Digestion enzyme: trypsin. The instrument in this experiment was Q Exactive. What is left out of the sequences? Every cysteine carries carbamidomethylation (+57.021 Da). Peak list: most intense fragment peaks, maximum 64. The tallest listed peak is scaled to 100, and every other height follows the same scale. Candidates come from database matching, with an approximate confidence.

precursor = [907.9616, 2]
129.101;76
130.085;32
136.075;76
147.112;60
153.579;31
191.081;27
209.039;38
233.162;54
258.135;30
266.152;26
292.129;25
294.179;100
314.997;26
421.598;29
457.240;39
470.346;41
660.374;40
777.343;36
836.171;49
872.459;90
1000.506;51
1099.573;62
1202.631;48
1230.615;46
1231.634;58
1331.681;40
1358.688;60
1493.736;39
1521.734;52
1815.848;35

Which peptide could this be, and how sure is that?
  IFATARPDQVMQYFK | 99%

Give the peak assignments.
{"147.112": "y1", "294.179": "y2", "457.240": "y3", "660.374": "b6", "872.459": "b8", "1000.506": "b9", "1099.573": "b10", "1230.615": "b11", "1358.688": "b12", "1521.734": "b13", "129.101": "y1-H2O", "130.085": "y1-NH3", "233.162": "a2", "1493.736": "a13", "136.075": "immonium Y"}

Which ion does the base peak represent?
m/z 294.179 corresponds to y2, i.e. the last 2 residues (FK), charge 1+.

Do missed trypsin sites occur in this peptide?
No missed sites.